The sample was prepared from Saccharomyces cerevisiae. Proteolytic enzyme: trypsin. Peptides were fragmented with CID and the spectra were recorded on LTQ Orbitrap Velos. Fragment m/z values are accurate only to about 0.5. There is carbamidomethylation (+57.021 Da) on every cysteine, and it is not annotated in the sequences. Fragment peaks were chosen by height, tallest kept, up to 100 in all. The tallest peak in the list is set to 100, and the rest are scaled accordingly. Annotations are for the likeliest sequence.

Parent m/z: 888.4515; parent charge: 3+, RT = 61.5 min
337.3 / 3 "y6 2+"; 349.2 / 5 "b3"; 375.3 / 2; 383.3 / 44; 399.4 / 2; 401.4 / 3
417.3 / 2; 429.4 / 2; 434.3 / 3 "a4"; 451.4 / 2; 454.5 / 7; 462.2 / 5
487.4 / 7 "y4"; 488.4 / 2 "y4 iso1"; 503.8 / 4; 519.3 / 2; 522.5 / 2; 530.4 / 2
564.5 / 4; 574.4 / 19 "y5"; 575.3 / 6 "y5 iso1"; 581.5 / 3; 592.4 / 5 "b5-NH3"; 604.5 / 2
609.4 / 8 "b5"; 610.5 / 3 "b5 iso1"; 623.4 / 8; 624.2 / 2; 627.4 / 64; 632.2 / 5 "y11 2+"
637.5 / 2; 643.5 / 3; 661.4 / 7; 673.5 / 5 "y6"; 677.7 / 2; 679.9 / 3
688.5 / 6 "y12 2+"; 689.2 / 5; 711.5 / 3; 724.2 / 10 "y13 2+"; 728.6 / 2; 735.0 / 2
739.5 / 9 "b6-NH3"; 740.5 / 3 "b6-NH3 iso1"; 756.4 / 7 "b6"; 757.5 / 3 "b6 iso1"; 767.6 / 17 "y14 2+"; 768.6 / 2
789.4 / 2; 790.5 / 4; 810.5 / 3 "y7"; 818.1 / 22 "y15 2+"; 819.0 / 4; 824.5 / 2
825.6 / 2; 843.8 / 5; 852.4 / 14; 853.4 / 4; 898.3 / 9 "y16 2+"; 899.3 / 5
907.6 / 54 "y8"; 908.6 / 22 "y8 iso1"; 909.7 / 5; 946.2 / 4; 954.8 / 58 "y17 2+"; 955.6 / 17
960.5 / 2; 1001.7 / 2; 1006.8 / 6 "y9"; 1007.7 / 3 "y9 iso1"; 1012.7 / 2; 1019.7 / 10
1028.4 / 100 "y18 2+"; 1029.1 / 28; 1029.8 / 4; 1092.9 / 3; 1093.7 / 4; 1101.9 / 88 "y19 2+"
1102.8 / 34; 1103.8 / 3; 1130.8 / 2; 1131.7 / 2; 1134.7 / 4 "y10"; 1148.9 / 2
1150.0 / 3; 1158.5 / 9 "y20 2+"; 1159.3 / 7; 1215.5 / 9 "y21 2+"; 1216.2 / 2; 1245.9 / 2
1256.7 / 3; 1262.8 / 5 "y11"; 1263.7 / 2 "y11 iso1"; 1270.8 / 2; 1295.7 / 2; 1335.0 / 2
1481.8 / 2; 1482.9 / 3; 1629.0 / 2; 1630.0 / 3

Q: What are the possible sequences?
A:
1) YANLFFLCTSAIQQVPHVSPTNR (prob. 0.99)

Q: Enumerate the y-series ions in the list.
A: y4, y5, y6, y7, y8, y9, y10, y11, y12, y13, y14, y15, y16, y17, y18, y19, y20 and y21.